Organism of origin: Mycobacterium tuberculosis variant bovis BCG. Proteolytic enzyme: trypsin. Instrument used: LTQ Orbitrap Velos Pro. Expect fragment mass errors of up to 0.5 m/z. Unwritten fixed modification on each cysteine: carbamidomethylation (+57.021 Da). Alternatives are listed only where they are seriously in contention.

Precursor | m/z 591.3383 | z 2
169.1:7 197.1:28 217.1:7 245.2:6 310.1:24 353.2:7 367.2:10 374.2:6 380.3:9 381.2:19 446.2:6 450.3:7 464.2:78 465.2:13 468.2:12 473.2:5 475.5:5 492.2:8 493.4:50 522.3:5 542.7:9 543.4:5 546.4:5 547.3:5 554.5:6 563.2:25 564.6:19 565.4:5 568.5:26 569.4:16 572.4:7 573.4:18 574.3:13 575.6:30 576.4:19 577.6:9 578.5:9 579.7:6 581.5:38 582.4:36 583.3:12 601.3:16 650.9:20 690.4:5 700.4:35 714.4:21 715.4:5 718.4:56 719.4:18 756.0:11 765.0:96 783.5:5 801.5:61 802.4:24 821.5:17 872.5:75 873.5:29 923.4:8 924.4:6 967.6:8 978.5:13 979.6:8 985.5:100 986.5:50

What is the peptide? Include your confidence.
* PVIASIHPYGK - 0.99

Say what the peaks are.
ion	m/z
y9	985.5
y4	464.2
y8	872.5
y7	801.5
b7	718.4
y9 isotope	986.5
y9++	493.4
b6	581.5
b7-H2O	700.4
y8 isotope	873.5
b2	197.1
y7 isotope	802.4
b3	310.1
y6	714.4
b4	381.2
b7 isotope	719.4
y5	601.3
y4 isotope	465.2
b9	978.5
b5	468.2
y3	367.2
y10++	542.7
b9 isotope	979.6
a2	169.1
b5-H2O	450.3
a4	353.2
y4-H2O	446.2
a7	690.4
y6 isotope	715.4
y7-H2O	783.5